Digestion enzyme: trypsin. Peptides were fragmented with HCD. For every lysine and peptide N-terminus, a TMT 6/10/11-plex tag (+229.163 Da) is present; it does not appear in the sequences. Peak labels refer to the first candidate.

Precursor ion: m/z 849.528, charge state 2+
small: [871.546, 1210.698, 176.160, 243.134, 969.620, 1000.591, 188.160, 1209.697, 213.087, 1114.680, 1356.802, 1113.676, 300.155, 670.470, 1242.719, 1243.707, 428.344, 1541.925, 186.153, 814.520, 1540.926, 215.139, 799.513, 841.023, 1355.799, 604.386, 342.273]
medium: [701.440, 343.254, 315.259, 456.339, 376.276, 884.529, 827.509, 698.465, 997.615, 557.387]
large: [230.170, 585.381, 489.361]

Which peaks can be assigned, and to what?
  213.087 int. PD
  215.139 int. LE-CO
  230.170 cleaved tag
  243.134 int. LE
  300.155 int. IEG
  315.259 a1+
  343.254 b1+
  376.276 y1+
  428.344 a2+
  456.339 b2+
  489.361 y2+
  557.387 a3+
  585.381 b3+
  604.386 y3+
  670.470 a4+
  698.465 b4+
  701.440 y4+
  799.513 a5+
  814.520 y5+
  827.509 b5+
  871.546 y6+
  884.529 b6+
  969.620 a7+
  997.615 b7+
  1000.591 y7+
  1113.676 y8+
  1114.680 y8+ isotope
  1209.697 b9+
  1210.698 b9+ isotope
  1242.719 y9+
  1355.799 y10+

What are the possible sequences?
ILEIEGLPDLK
P(correct): 99%

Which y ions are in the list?
y1, y2, y3, y4, y5, y6, y7, y8, y9 and y10.

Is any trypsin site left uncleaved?
No site was missed.

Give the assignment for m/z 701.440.
The peak at m/z 701.440 belongs to y4+, i.e. the last 4 residues (PDLK), charge 1+.